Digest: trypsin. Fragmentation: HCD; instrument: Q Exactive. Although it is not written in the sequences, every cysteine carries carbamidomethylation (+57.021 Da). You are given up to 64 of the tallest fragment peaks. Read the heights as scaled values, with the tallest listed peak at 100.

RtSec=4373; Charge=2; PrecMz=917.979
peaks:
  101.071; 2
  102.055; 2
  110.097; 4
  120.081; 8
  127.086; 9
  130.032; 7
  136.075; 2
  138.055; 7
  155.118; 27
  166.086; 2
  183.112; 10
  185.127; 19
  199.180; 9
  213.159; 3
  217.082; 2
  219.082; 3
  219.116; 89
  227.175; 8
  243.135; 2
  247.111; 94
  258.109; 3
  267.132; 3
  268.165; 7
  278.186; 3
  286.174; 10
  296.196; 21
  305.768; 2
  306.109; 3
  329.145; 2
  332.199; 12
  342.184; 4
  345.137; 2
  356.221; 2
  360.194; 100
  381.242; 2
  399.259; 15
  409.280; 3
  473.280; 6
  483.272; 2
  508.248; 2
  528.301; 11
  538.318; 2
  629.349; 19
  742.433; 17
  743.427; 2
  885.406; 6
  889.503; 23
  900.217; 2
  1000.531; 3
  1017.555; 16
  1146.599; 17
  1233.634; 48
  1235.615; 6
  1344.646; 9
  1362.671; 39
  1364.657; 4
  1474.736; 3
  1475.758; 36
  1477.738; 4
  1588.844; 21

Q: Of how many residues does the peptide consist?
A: Peptide length = 15 residues.

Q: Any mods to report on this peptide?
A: Yep: oxidation on M1 and a heavy SILAC label on R15.

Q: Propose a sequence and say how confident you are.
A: M[Oxidation]VLLESEQFLTELTR[Label:13C(6)15N(4)] (99%)

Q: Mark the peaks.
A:
y(1) +R[Label:13C(6)15N(4)]	185.127
y(2) +T	286.174
y(3) +L	399.259
y(4) +E	528.301
y(5) +T	629.349
y(6) +L	742.433
y(7) +F	889.503
y(8) +Q	1017.555
y(9) +E	1146.599
y(10) +S	1233.634
y(11) +E	1362.671
y(12) +L	1475.758
y(13) +L	1588.844
b(2) +M[Oxidation]V	247.111
b(3) +L	360.194
b(4) +L	473.280
y(2)-H2O	268.165
y(8)-NH3	1000.531
b(2)-CH4SO	183.112
b(3)-CH4SO	296.196
b(3)-H2O	342.184
b(4)-CH4SO	409.280
a(2)	219.116
a(3)	332.199
internal-LL-CO	199.180
internal-VL	213.159
internal-ES	217.082
internal-LL	227.175
internal-LE	243.135
internal-EQ	258.109
internal-SEQ	345.137
imm(Q)	101.071
imm(E)	102.055
imm(F)	120.081

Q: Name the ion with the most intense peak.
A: The ion b(3) accounts for m/z 360.194: the first 3 residues (MVL), charge 1+.

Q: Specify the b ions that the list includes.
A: b2, b3 and b4.